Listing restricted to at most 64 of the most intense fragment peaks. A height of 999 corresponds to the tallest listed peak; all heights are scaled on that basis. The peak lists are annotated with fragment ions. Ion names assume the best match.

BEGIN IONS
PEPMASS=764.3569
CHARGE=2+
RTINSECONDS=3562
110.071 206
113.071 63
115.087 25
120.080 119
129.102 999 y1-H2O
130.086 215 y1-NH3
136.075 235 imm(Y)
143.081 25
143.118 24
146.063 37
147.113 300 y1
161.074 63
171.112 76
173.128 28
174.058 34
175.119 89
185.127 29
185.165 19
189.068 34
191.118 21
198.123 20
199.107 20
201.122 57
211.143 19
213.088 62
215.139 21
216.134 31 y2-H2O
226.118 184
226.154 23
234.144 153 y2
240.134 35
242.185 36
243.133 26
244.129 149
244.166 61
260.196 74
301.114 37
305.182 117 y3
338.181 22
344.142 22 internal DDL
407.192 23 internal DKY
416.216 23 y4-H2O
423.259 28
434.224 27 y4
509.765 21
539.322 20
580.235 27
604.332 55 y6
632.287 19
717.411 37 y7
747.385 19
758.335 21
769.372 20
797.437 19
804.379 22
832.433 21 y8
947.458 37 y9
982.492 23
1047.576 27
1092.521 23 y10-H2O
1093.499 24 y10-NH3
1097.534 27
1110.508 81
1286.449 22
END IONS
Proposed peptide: (carb)-MDKYDDLGLEASK (high)
Chemical formula: C64H102N16O25S
Monoisotopic mass: 1526.6923 Da
Explained intensity: 52%
Backbone bonds with an ion: 8 of 12
Species: Homo sapiens
Precursor neutral mass: 1526.699 Da
Order not shown by the fragments: M1-Y4, G8-L9

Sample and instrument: Sample source (organism): Homo sapiens. Experimental condition: clinical group: rheumatoid arthritis; material: CD19+ B cells; method: LC-MS/MS Q Exactive. Proteins were subjected to digestion with trypsin. The experiment used HCD for fragmentation.